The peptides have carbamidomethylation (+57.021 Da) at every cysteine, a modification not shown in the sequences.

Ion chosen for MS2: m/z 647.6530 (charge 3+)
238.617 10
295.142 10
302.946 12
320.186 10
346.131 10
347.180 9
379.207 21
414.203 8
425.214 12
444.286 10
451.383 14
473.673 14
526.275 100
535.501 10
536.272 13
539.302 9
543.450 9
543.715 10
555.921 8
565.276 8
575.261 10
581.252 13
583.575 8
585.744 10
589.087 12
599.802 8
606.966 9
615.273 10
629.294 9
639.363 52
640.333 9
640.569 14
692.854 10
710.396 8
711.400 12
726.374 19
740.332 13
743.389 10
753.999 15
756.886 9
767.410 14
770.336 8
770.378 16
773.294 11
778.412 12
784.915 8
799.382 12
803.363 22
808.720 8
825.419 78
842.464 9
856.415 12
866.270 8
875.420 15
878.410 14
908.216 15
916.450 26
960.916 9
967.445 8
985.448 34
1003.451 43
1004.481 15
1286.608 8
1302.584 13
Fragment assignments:
ion	m/z
int(FF)	295.142
y5++	320.186
y3	379.207
y4	526.275
y5	639.363
b6-H2O	640.333
y12++	692.854
y6	710.396
y13++	756.886
y7	825.419
b8-H2O	856.415
b16-NH3++	875.420
b9-H2O	985.448
b9	1003.451
b12	1302.584
Sequences that fit:
* EGELKTTDELDAIFFGR (prob. 0.99)
PTMs: none
Chemical formula: C86H133N21O30
Bond coverage: 8 of 16
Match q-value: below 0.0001
Protein: 3-mercaptopyruvate sulfurtransferase (sseA, P58388)
Residues: 210-226
Observed mass: 1939.937 Da
Order not shown by the fragments: E1-L4, T6-E9, F15-R17

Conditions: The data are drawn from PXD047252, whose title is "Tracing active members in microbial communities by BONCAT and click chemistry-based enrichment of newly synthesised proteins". Species in the dataset: Saccharomyces cerevisiae and Escherichia coli str. K-12 substr. W3110. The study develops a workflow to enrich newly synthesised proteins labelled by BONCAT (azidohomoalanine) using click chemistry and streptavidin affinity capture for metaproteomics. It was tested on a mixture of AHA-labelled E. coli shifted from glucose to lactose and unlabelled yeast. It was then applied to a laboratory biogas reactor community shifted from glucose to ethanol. Sample conditions: extract: newly synthesised protein eluate (amino acid-blocked streptavidin beads). Proteolysis: trypsin. Spectra were acquired on Bruker Daltonics timsTOF series.